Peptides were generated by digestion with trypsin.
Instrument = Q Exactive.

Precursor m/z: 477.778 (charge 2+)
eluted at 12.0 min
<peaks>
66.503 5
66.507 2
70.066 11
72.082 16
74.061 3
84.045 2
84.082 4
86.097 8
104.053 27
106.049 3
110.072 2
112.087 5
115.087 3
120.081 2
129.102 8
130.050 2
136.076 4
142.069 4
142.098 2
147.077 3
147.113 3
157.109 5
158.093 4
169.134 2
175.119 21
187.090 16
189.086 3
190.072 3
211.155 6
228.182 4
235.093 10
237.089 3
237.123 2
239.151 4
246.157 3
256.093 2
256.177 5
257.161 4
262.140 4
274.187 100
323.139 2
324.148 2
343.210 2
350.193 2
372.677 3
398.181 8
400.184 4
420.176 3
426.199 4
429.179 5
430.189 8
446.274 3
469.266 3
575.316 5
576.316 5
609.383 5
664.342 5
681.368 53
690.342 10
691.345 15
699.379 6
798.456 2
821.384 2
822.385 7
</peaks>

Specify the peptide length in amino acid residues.
Residues: 9.

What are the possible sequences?
  RVPGVGDVR (99%)

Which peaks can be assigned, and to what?
175.119 y1, 274.187 y2, 699.379 y7, 350.193 y7^2, 256.177 b2, 681.368 b7, 157.109 y1-18, 158.093 y1-17, 257.161 y2-17, 239.151 b2-17, 246.157 b5-18^2, 664.342 b7-17, 228.182 a2, 469.266 precursor-17^2, 426.199 int. PGVGD, 70.066 immonium P, 72.082 immonium V, 112.087 immonium R-17
Probably mixed in: MMDETVAR (2+), giving 446.274 y4, 575.316 y5, 690.342 y6, 821.384 y7